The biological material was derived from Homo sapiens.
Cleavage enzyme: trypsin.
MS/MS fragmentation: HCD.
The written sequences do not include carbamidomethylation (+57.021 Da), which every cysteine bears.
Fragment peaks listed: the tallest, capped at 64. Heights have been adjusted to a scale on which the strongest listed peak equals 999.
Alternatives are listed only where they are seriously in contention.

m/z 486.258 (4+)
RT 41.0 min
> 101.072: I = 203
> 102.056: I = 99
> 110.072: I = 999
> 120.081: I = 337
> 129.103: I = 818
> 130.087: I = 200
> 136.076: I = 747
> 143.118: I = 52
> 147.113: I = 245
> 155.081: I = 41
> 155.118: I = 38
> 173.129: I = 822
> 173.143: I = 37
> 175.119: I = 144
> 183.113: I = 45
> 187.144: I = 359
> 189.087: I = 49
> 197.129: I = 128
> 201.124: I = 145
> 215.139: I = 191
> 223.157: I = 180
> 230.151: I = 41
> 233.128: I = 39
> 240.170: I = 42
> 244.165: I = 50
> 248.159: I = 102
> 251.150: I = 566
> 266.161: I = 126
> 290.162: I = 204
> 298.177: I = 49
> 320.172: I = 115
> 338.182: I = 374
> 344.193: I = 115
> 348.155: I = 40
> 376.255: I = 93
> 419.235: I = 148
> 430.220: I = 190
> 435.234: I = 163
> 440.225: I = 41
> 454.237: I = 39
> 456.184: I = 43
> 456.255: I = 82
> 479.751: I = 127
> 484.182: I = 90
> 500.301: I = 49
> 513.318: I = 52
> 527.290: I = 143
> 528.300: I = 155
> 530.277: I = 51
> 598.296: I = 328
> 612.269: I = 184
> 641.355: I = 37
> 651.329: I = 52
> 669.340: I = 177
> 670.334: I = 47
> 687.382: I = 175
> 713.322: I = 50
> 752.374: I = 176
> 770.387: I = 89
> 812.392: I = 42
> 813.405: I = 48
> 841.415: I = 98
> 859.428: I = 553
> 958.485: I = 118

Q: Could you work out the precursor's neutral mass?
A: First m/z − 1.00728, then × 4: 1941.003 Da.

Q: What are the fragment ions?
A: 110.072 is Imm-H, 173.129 is internal LS-CO, 129.103 is y1-H2O+, 136.076 is Imm-Y, 251.150 is b2+, 859.428 is y8+, 338.182 is b3+, 187.144 is internal TL-CO, 598.296 is b5+, 147.113 is y1+, 130.087 is y1-NH3+, 215.139 is internal TL, 430.220 is y8++, 223.157 is a2+, 669.340 is b6+, 752.374 is b7-H2O+, 687.382 is y6+, 435.234 is b4+, 201.124 is internal LS, 197.129 is internal TL-H2O, 479.751 is y9++, 266.161 is internal HK, 958.485 is y9+, 344.193 is y6++, 320.172 is y9+++, 248.159 is y2+, 841.415 is y8-H2O+, 376.255 is y3+, 770.387 is b7+, 513.318 is y4+, 651.329 is b6-H2O+, 530.277 is y10++, 298.177 is internal LSP, 183.113 is internal LS-H2O, 230.151 is y2-H2O+, 440.225 is internal SSHK, 348.155 is internal SPY

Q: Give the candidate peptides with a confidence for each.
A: HLSPYATLTVGDSSHKTK
Probability: 99%

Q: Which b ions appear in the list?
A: b2, b3, b4, b5, b6 and b7.

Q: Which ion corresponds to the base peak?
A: The annotation at m/z 110.072 is Imm-H, which stands for the immonium ion of histidine.

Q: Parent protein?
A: Extended synaptotagmin-1 (ESYT1, Q9BSJ8), residues 818 to 835.